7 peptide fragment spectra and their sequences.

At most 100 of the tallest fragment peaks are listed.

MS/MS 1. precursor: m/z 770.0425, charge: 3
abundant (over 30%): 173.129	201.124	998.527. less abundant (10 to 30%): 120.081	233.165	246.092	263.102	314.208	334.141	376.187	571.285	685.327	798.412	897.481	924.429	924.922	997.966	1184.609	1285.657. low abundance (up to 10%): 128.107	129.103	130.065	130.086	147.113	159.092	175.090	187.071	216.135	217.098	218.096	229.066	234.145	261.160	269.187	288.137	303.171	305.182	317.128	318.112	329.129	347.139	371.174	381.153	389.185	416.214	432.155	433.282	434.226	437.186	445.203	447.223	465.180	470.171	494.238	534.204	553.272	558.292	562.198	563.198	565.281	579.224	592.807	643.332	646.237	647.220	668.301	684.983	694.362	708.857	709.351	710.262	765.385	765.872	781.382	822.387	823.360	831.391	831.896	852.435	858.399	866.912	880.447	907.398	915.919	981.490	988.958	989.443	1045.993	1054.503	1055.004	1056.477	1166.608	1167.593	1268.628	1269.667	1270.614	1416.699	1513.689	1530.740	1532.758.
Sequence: SLLFDAMNMTWTVINHEASK, probability 0.99
Modified residues: none
Share of listed intensity explained: 90%
Protein: Retinoic acid early transcript 1E (RAET1E, Q8TD07)
Marked peaks: 147.11 [y1], 234.15 [y2], 305.18 [y3], 434.23 [y4], 571.29 [y5], 685.33 [y6], 798.41 [y7], 897.48 [y8], 998.53 [y9], 1184.61 [y10], 592.81 [y10++], 1285.66 [y11], 643.33 [y11++], 1416.70 [y12], 708.86 [y12++], 1530.74 [y13], 765.87 [y13++], 831.39 [y14++], 866.91 [y15++], 924.43 [y16++], 997.97 [y17++], 1054.50 [y18++], 201.12 [b2], 314.21 [b3], 129.10 [y1-H2O], 130.09 [y1-NH3], 216.14 [y2-H2O], 416.21 [y4-H2O], 553.27 [y5-H2O], 668.30 [y6-NH3], 781.38 [y7-NH3], 880.45 [y8-NH3], 1166.61 [y10-H2O], 1268.63 [y11-NH3], 822.39 [y14-H2O++], 858.40 [y15-NH3++], 915.92 [y16-NH3++], 988.96 [y17-H2O++], 989.44 [y17-NH3++], 1045.99 [y18-NH3++], 558.29 [b5-H2O], 173.13 [a2], 187.07 [DA internal], 218.10 [MN-CO internal], 233.17 [LF-CO internal], 246.09 [MN internal], 261.16 [LF internal], 263.10 [FD internal], 288.14 [TW internal], 317.13 [AMN internal], 318.11 [DAM internal], 329.13 [NMT-H2O internal], 334.14 [FDA internal], 347.14 [NMT internal], 371.17 [TWT-H2O internal], 376.19 [LFD internal], 381.15 [NHE internal], 389.19 [TWT internal], 432.16 [DAMN internal], 447.22 [LFDA internal], 465.18 [FDAM internal], 494.24 [INHE internal], 120.08 [immonium F], 159.09 [immonium W], 831.90 [y14++ isotope], 924.92 [y16++ isotope], 1055.00 [y18++ isotope]

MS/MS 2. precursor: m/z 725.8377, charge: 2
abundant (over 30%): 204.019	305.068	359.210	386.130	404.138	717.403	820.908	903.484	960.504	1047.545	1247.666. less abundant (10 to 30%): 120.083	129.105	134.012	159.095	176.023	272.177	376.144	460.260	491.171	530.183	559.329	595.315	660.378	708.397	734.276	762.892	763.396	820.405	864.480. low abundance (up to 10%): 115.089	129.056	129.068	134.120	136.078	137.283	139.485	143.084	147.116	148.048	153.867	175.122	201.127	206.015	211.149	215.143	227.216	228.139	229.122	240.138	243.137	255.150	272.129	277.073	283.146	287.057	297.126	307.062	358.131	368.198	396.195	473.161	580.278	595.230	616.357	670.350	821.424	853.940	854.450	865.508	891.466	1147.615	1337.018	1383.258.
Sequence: [+43.0058]-C[+57.0215]TVSGWGTVTSPR, probability 0.99
Modified residues: carbamylation on the N-terminus and carbamidomethylation on C1
Share of listed intensity explained: 42%
Protein: Kallikrein-8 (KLK8, O60259)
Marked peaks: 175.12 [y1], 272.18 [y2], 359.21 [y3], 460.26 [y4], 559.33 [y5], 660.38 [y6], 717.40 [y7], 903.48 [y8], 960.50 [y9], 1047.55 [y10], 1247.67 [y12], 255.15 [y2-NH3], 159.10 [immonium W]

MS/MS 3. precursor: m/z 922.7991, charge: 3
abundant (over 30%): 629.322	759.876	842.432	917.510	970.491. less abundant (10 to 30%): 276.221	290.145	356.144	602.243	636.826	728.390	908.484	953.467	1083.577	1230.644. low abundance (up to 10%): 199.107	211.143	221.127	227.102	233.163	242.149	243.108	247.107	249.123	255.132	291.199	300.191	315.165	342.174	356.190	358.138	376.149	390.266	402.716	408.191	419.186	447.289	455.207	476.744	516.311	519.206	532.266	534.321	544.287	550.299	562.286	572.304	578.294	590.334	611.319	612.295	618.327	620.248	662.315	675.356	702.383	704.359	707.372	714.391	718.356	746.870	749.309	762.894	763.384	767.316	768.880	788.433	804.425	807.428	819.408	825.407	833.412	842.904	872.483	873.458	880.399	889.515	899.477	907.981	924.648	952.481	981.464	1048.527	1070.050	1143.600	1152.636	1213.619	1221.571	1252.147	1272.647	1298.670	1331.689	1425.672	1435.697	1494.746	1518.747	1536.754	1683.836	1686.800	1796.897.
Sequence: [+42.0106]-EKPYFPIPEEYTFIQNVPLEDR, probability 0.95
Modified residues: acetylation on the N-terminus
Share of listed intensity explained: 49%
Protein: Heterogeneous nuclear ribonucleoprotein U (HNRNPU, Q00839)
Marked peaks: 290.15 [y2], 419.19 [y3], 532.27 [y4], 629.32 [y5], 315.17 [y5++], 728.39 [y6], 842.43 [y7], 970.49 [y8], 1083.58 [y9], 1230.64 [y10], 1331.69 [y11], 1494.75 [y12], 199.11 [b3++], 612.30 [y5-NH3], 356.19 [y6-NH3++], 825.41 [y7-NH3], 952.48 [y8-H2O], 953.47 [y8-NH3], 476.74 [y8-H2O++], 1213.62 [y10-NH3], 211.14 [PI internal], 221.13 [TF-CO internal], 227.10 [PE internal], 242.15 [IQ internal], 243.11 [QN internal], 249.12 [TF internal], 342.17 [QNV internal], 356.14 [PEE internal], 408.19 [PYF internal], 519.21 [PEEY internal], 618.33 [PYFPI internal], 767.32 [PEEYTF internal]

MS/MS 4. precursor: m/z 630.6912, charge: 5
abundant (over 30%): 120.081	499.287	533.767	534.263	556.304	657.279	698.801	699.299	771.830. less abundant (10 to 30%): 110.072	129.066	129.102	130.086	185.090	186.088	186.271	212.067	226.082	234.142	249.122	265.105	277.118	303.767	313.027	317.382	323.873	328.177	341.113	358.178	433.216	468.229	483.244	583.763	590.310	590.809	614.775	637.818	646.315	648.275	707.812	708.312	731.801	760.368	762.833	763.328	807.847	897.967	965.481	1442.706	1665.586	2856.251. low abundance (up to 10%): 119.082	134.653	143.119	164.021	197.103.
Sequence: FEQSHLHMSSETQANNELTTNGHGPPASK, probability 0.90
Modified residues: none
Share of listed intensity explained: 65%
Protein: DNA polymerase delta subunit 3 (POLD3, Q15054)
Marked peaks: 234.14 [y2], 499.29 [y5], 556.30 [y6], 965.48 [y10], 483.24 [y10++], 533.77 [y11++], 590.31 [y12++], 277.12 [b2], 657.28 [b11++], 707.81 [b12++], 771.83 [b13++], 129.10 [y1-H2O], 130.09 [y1-NH3], 646.32 [y13-NH3++], 760.37 [y15-NH3++], 648.28 [b11-H2O++], 698.80 [b12-H2O++], 699.30 [b12-NH3++], 762.83 [b13-H2O++], 763.33 [b13-NH3++], 249.12 [a2], 186.09 [AN internal], 110.07 [immonium H], 120.08 [immonium F], 590.81 [y12++ isotope], 708.31 [b12++ isotope]

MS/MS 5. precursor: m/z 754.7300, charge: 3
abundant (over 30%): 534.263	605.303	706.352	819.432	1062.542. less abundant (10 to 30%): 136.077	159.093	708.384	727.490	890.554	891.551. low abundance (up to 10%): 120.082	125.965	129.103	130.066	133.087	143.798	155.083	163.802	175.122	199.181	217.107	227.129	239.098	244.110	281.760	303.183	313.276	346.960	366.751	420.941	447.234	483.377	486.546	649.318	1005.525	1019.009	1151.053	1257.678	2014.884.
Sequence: ILGPKPQGVYM[+15.9949]GWLTASGSGAR, probability 0.90
Modified residues: oxidation on M11
Share of listed intensity explained: 73%
Protein: Major facilitator superfamily domain-containing protein 8 (MFSD8, Q8NHS3)
Marked peaks: 175.12 [y1], 303.18 [y3], 447.23 [y5], 534.26 [y6], 605.30 [y7], 706.35 [y8], 819.43 [y9], 1005.53 [y10], 1062.54 [y11], 890.55 [b9], 1257.68 [b12], 199.18 [a2], 155.08 [GP internal], 244.11 [GW internal], 136.08 [immonium Y], 159.09 [immonium W], 891.55 [b9 isotope]

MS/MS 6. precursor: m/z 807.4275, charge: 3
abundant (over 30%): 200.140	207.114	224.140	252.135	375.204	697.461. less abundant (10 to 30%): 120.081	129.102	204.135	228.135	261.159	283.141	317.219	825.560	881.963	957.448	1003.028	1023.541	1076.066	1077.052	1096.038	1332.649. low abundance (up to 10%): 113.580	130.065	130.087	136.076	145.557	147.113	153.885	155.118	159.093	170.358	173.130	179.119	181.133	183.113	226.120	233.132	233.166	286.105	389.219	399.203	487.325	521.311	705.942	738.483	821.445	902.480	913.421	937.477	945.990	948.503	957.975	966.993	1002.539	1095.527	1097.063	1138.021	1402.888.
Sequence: [+42.0106]-NLFLQYNSDNNMVKPLGLLGK, probability 0.99
Modified residues: acetylation on the N-terminus
Share of listed intensity explained: 41%
Protein: Retinoic acid early transcript 1E (RAET1E, Q8TD07)
Marked peaks: 147.11 [y1], 204.14 [y2], 317.22 [y3], 487.33 [y5], 697.46 [y7], 825.56 [y8], 881.96 [y16++], 945.99 [y17++], 1002.54 [y18++], 1076.07 [y19++], 129.10 [y1-H2O], 130.09 [y1-NH3], 937.48 [y17-NH3++], 252.14 [b2-H2O], 399.20 [b3-H2O], 389.22 [a3], 120.08 [immonium F], 136.08 [immonium Y]

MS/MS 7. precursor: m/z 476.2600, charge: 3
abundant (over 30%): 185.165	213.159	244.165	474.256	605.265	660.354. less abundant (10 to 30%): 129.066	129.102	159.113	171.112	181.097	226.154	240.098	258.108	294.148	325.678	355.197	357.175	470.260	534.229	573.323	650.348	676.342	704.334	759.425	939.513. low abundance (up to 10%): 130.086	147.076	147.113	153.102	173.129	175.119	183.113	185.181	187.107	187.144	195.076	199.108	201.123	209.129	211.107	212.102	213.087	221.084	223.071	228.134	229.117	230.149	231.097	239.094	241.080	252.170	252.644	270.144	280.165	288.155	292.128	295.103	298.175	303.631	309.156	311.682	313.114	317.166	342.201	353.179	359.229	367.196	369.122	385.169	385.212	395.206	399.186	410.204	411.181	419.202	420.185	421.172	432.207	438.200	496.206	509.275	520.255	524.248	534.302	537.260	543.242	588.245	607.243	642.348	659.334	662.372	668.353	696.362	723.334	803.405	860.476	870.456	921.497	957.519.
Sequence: IVEQPTVSVTEPK, probability 0.90
Modified residues: none
Share of listed intensity explained: 66%
Protein: DNA polymerase delta subunit 3 (POLD3, Q15054)
Marked peaks: 147.11 [y1], 244.17 [y2], 187.11 [y3++], 474.26 [y4], 573.32 [y5], 660.35 [y6], 759.43 [y7], 860.48 [y8], 957.52 [y9], 213.16 [b2], 342.20 [b3], 470.26 [b4], 129.10 [y1-H2O], 130.09 [y1-NH3], 226.15 [y2-H2O], 355.20 [y3-H2O], 229.12 [y4-NH3++], 642.35 [y6-H2O], 939.51 [y9-H2O], 650.35 [b6-H2O], 185.17 [a2], 171.11 [PT-CO internal], 173.13 [TV-CO internal], 181.10 [PT-H2O internal], 183.11 [TV-H2O internal], 199.11 [PT internal], 201.12 [TV internal], 213.09 [TE-H2O internal], 231.10 [TE internal], 240.10 [EQ-H2O internal], 258.11 [EQ internal], 270.14 [TVS-H2O internal], 280.17 [PTV-H2O internal], 288.16 [TVS internal], 298.18 [PTV internal], 357.18 [VEQ internal]

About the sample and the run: Sample origin: Homo sapiens. Digestion: trypsin. Fragmentation by HCD.